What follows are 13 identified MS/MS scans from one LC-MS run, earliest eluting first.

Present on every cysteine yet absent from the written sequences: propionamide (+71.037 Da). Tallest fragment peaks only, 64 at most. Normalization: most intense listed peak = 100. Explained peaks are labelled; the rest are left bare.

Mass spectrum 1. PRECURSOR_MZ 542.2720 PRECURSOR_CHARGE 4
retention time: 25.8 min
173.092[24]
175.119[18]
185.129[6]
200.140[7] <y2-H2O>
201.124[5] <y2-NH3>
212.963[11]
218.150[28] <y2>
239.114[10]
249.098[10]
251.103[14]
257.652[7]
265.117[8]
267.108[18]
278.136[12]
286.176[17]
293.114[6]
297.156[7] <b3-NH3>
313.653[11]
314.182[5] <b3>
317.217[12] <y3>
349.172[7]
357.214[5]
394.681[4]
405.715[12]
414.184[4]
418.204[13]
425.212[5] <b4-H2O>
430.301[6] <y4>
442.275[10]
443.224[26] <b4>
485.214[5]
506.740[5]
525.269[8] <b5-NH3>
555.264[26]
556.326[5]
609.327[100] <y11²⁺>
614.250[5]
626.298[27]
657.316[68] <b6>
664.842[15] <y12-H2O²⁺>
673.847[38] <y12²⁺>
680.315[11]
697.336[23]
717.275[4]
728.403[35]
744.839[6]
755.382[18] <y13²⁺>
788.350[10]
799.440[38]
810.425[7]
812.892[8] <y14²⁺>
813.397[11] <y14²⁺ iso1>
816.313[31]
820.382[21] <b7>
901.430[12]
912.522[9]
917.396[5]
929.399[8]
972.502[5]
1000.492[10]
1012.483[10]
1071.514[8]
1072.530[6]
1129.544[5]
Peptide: KGQEVDYEGSRTQEEIVAK (secure)
Share of listed intensity explained: 41%; Backbone bonds with an ion: 9 of 18; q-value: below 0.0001
Further peaks fit a co-eluting peptide: TALAATNPAVR [z=2] - b2 173.092, y1 175.119, b3 286.176, b4 357.214, y4 442.275, y7 728.403, y8 799.440, y9 912.522

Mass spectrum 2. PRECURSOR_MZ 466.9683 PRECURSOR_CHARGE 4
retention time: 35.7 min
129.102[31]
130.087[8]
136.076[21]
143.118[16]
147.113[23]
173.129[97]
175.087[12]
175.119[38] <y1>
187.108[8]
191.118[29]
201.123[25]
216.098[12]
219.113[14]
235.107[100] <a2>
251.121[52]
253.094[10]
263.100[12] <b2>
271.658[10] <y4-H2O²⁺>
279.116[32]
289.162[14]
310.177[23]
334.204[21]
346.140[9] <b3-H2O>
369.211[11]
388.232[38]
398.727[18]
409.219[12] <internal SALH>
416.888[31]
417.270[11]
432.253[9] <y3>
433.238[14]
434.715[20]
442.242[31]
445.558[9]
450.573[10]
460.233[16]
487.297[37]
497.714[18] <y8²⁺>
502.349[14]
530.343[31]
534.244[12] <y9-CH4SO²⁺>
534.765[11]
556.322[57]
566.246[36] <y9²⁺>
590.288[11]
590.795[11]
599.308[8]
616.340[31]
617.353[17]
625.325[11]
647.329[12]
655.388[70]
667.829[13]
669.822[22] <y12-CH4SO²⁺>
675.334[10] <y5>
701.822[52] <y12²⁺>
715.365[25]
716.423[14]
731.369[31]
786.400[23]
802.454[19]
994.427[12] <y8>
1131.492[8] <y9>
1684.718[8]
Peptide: DFTVSALHGDM(+15.99)DQKER (probable)
Share of listed intensity explained: 25%; Backbone bonds with an ion: 7 of 15; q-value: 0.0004

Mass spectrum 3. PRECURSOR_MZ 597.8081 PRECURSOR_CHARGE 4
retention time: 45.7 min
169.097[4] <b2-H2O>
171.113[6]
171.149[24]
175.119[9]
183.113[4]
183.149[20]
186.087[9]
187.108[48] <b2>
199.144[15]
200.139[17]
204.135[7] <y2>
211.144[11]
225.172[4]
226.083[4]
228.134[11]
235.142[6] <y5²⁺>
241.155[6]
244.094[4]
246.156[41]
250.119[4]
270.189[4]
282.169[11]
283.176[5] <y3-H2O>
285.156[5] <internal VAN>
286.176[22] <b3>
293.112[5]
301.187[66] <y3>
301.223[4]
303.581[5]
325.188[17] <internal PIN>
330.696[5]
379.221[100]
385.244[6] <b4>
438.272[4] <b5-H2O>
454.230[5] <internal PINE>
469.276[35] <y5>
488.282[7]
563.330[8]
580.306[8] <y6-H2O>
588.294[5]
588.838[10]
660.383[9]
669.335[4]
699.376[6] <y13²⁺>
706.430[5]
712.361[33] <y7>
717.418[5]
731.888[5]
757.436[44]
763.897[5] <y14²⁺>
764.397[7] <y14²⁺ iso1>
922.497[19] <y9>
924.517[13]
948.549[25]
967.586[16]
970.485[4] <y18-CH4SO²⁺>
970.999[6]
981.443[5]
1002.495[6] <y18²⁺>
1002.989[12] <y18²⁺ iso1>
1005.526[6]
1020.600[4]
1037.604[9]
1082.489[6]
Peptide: SVVVANYEESIKM(+15.99)PINEPAPGK (probable)
Share of listed intensity explained: 39%; Backbone bonds with an ion: 10 of 21; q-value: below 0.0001
Further peaks fit a co-eluting peptide: RIPIPELEAR [z=2] - y1 175.119, y2 246.156, y4 488.282, y8 924.517, b8 948.549, y9 1037.604

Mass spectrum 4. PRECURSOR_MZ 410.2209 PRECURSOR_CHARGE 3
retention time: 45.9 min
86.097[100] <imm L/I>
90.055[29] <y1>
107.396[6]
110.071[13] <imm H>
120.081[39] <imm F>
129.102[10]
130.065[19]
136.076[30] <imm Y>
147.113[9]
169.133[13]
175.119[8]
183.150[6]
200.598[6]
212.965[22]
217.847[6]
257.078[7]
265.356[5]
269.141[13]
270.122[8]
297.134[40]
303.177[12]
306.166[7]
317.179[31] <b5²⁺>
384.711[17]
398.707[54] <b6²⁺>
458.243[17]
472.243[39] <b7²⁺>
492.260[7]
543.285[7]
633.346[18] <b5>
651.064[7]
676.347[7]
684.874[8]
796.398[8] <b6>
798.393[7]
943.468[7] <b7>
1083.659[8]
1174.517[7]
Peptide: ERLPHYFPVA (probable)
Share of listed intensity explained: 56%; Backbone bonds with an ion: 4 of 9; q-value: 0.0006

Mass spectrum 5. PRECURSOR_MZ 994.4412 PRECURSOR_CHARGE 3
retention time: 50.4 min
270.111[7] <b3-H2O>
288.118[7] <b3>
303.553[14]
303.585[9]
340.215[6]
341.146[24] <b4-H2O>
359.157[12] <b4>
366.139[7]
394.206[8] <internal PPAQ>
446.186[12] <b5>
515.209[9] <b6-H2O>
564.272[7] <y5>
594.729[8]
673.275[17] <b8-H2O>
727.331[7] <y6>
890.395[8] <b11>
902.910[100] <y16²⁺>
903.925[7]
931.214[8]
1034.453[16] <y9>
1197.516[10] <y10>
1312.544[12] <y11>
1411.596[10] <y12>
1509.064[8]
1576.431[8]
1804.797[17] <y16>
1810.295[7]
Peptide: (+42.01)-ASSASSSAAGAEGTPPAQVDYGSYYSQSSR (probable)
Share of listed intensity explained: 78%; Backbone bonds with an ion: 11 of 29; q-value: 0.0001

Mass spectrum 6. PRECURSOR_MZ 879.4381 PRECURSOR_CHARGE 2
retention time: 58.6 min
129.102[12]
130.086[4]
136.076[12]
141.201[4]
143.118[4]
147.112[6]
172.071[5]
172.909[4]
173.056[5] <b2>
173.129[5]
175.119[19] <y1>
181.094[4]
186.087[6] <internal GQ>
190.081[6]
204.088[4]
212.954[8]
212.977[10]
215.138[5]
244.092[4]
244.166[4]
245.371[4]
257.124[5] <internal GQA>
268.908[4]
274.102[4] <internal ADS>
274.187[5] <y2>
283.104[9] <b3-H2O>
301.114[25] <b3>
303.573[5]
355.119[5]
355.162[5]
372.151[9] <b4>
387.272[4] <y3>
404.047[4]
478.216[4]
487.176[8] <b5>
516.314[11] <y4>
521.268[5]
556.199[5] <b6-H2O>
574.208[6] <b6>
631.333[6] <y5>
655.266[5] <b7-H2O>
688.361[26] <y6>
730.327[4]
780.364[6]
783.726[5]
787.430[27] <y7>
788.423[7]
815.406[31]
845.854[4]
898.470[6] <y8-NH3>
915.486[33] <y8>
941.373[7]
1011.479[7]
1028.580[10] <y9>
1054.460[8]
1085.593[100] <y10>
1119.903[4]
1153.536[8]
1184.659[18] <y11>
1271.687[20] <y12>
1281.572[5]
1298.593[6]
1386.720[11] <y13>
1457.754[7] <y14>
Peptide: DGQADSVGLQVGDEIVR (secure)
Share of listed intensity explained: 62%; Backbone bonds with an ion: 15 of 16; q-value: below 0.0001

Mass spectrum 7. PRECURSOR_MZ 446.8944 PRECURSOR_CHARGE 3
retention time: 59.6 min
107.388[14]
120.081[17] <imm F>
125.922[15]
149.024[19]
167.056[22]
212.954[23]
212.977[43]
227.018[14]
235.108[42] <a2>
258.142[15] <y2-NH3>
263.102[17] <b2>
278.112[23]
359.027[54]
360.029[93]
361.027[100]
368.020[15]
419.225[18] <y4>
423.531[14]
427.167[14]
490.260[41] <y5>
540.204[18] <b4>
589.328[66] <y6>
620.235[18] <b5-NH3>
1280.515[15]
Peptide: DFYNPLVASGQK (probable)
Share of listed intensity explained: 35%; Backbone bonds with an ion: 5 of 11; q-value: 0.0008

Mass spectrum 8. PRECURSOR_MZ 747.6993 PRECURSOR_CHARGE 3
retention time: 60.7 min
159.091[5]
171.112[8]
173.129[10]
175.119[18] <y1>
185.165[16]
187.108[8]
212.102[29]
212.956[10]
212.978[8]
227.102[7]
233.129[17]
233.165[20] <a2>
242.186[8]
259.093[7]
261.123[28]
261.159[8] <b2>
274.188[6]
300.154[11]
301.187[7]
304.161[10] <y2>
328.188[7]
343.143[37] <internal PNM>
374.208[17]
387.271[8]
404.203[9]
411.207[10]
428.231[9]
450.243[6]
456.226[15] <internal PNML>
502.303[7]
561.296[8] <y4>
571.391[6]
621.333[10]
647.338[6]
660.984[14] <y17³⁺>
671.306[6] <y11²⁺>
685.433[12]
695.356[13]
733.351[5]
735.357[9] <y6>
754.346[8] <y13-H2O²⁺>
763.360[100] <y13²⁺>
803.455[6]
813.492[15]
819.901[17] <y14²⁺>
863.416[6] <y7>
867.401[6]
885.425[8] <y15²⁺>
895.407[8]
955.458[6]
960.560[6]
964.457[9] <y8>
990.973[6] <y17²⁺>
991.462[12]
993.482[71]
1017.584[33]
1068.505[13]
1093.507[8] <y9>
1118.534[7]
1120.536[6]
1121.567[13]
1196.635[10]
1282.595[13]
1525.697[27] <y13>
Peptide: LFPNMLPSTFETQSSKEER (secure)
Share of listed intensity explained: 39%; Backbone bonds with an ion: 12 of 18; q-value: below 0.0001

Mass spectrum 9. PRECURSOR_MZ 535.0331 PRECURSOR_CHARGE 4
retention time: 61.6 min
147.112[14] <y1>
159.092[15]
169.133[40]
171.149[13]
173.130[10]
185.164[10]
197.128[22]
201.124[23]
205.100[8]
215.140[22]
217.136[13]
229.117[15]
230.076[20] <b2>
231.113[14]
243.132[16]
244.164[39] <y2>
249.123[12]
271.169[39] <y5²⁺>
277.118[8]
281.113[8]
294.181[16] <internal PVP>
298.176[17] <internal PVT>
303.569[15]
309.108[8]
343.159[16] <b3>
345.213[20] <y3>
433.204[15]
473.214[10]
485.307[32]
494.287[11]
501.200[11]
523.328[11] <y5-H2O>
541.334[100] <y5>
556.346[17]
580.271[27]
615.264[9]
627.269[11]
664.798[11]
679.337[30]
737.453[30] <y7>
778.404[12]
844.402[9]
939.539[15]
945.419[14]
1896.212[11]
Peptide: NDLMEYAKQHGIPVPVTPK (probable)
Share of listed intensity explained: 38%; Backbone bonds with an ion: 7 of 18; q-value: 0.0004

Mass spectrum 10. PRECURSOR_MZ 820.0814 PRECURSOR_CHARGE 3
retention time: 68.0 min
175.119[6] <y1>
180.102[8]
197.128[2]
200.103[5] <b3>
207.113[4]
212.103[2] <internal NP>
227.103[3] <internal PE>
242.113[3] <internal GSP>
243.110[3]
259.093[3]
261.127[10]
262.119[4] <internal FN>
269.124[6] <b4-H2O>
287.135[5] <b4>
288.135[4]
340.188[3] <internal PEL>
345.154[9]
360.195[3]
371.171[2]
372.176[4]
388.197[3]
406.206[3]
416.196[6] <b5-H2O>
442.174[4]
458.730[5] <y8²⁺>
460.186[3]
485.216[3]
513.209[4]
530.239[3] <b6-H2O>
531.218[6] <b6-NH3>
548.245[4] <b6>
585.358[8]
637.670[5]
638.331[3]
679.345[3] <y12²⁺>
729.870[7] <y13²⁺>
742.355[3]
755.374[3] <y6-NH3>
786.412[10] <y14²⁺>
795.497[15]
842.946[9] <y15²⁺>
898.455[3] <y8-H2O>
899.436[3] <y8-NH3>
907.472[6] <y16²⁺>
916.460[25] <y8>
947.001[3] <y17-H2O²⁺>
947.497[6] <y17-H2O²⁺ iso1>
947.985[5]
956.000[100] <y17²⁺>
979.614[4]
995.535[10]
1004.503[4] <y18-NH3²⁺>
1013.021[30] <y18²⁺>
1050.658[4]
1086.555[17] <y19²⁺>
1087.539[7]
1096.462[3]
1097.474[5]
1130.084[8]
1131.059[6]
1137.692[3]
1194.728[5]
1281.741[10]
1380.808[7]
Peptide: AGASFNPELLTNVLDGSPENTRR (secure)
Share of listed intensity explained: 61%; Backbone bonds with an ion: 11 of 22; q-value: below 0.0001
Further peaks fit a co-eluting peptide: LM(+15.99)VSGSAALPLPVLEK [z=2] - b2 261.127, b3 360.195, y5 585.358, y7 795.497, y9 979.614, y10 1050.658, y11 1137.692, y13 1281.741, y14 1380.808

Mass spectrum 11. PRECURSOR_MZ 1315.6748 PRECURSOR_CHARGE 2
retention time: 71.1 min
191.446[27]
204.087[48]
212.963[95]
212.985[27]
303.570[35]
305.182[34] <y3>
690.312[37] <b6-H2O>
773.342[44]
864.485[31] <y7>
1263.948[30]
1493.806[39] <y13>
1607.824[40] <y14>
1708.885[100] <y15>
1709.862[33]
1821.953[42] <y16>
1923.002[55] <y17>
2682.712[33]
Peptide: TFTTQETITNAETAKEWFLLSAK (probable)
Share of listed intensity explained: 50%; Backbone bonds with an ion: 7 of 22; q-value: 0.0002

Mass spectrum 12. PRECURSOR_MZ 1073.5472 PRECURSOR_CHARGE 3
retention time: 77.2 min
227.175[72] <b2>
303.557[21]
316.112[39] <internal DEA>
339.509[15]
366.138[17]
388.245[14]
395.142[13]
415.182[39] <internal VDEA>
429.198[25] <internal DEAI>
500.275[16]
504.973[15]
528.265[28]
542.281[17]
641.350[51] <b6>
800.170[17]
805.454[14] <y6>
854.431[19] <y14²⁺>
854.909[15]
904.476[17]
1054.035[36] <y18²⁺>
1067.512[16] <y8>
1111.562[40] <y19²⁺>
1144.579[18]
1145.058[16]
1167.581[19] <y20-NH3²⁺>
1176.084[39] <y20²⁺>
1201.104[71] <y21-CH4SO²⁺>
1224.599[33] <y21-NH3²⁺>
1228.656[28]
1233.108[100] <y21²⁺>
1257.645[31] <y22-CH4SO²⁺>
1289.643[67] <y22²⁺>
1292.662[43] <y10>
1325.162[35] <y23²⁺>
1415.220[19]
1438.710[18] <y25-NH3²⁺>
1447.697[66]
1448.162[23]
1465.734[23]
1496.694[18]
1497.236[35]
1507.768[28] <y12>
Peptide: LIVDEAINEDNSVVSLSQPKM(+15.99)DELQLFR (probable)
Share of listed intensity explained: 65%; Backbone bonds with an ion: 12 of 27; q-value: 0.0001

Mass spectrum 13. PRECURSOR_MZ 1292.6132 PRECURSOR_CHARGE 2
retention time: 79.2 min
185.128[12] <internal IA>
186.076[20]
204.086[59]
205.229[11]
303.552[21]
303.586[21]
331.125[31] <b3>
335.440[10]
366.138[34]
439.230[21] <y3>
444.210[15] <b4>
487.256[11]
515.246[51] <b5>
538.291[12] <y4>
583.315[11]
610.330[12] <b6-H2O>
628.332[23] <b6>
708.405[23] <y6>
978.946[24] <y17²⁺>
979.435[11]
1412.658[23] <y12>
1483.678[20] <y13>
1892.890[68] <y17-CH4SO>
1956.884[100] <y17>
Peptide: SDQIALPDFNAGAM(+15.99)ENWGLVTYR (probable)
Share of listed intensity explained: 68%; Backbone bonds with an ion: 9 of 22; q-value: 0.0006

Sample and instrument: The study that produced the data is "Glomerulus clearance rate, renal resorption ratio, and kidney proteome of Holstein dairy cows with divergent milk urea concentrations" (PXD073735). The sample under study is from Bos taurus. The sample: strain: German Holstein; material: kidney cortex and medulla; medium: total mixed ration, 15% crude protein. Proteolytic enzyme: trypsin. Spectra from Q Exactive HF.